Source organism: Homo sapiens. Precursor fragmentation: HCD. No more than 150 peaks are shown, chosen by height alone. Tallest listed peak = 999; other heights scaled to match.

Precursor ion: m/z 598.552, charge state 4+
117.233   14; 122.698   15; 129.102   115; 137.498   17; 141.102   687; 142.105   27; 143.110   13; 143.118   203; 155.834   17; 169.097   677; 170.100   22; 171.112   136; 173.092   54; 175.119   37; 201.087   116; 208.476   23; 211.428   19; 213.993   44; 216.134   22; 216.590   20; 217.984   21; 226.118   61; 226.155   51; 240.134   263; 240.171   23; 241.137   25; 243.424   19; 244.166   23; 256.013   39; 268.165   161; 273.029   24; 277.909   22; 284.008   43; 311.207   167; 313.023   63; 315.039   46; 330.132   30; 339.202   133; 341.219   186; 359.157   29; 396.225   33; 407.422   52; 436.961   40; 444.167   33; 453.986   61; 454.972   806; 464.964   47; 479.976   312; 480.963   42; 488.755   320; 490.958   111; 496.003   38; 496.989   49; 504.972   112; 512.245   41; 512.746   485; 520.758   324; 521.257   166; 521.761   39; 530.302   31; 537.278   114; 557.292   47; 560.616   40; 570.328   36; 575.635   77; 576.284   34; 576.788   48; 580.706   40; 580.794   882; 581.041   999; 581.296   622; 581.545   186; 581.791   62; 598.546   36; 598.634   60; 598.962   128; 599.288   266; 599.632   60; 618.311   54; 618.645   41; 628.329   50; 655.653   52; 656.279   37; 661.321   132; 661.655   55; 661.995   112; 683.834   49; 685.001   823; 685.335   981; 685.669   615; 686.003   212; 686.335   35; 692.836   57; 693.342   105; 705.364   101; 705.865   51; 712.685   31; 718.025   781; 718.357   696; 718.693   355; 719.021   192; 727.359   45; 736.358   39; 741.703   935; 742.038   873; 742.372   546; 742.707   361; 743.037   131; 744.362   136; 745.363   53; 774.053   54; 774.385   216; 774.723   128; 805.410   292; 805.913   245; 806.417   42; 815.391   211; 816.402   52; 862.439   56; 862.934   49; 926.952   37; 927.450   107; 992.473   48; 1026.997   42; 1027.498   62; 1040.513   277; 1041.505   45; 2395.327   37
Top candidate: APAVAEENPKESKPQAGTARPQD
Est. probability: 99%
Calculated mass: 2390.1826 Da
Neutral mass: 2390.179 Da
Stretches of unproven order: P9-K10, S12-K13, P14-Q15, G17-R20, P21-D23
Assigned peaks: a2 (141.102) | a2 M+1 (142.105) | internal AV-CO (143.118) | b2 (169.097) | b2 M+1 (170.100) | internal AV (171.112) | internal TA (173.092) | internal AE (201.087) | internal SK (216.134) | internal PQ (226.118) | internal PK (226.155) | b3 (240.134) | b3 M+1 (241.137) | internal PAV (268.165) | a4 (311.207) | b4 (339.202) | y3 (359.157) | y10-NH3(2+) (512.245) | y10(2+) (520.758) | y10(2+) M+1 (521.257) | y10(2+) M+2 (521.761) | y15(3+) (537.278) | y22(4+) (580.794) | y22(4+) M+1 (581.041) | y22(4+) M+2 (581.296) | y22(4+) M+3 (581.545) | y17(3+) (618.311) | y17(3+) M+1 (618.645) | y12(2+) (628.329) | y18(3+) (661.321) | y18(3+) M+1 (661.655) | y18(3+) M+2 (661.995) | y13-H2O(2+) (683.834) | y19(3+) (685.001) | y19(3+) M+1 (685.335) | y19(3+) M+2 (685.669) | y19(3+) M+3 (686.003) | y13(2+) (692.836) | y20(3+) (718.025) | y20(3+) M+1 (718.357) | y20(3+) M+2 (718.693) | y20(3+) M+3 (719.021) | y21(3+) (741.703) | y21(3+) M+1 (742.038) | y21(3+) M+2 (742.372) | y21(3+) M+3 (742.707) | y7 (744.362) | y7 M+1 (745.363) | y22(3+) (774.053) | y15(2+) (805.410) | y15(2+) M+1 (805.913) | y15(2+) M+2 (806.417) | y8 (815.391) | y16(2+) (862.439) | y16(2+) M+1 (862.934) | y17(2+) (926.952) | y19(2+) (1026.997) | y19(2+) M+1 (1027.498) | y10 (1040.513)